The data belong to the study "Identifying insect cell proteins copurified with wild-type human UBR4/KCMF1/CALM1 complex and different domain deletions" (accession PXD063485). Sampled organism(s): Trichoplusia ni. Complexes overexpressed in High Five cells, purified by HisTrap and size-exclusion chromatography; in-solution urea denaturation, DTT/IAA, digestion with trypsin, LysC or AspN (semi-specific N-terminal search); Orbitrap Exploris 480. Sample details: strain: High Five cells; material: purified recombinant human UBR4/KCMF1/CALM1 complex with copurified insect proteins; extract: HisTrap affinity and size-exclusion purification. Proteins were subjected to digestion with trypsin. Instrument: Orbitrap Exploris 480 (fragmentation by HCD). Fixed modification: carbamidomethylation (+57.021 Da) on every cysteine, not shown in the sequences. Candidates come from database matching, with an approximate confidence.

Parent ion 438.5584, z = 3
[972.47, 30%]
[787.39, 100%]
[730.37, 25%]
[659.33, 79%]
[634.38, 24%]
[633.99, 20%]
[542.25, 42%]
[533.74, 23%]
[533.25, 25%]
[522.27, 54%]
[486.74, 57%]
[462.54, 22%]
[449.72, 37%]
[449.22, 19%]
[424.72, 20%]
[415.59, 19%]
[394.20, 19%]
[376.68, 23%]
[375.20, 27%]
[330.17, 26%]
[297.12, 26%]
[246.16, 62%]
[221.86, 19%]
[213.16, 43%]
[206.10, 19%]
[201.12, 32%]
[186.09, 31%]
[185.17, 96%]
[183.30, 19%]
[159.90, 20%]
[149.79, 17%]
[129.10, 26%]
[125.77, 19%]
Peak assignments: 185.17 is a2+, 186.09 is int. GQ, 213.16 is b2+, 246.16 is y2+, 330.17 is y5++, 375.20 is y3+, 394.20 is y7++, 449.22 is y8-H2O++, 449.72 is y8-NH3++, 486.74 is y9++, 522.27 is y4+, 542.25 is y10-H2O++, 659.33 is y5+, 730.37 is y6+, 787.39 is y7+, 972.47 is y9+
Best match: IVEGQGAHFEAR
Estimated probability: 0.99
Formula: C57H88N18O18
Share of listed intensity explained: 67%
Cleavages seen: 8 of 11
Measured neutral mass: 1312.653 Da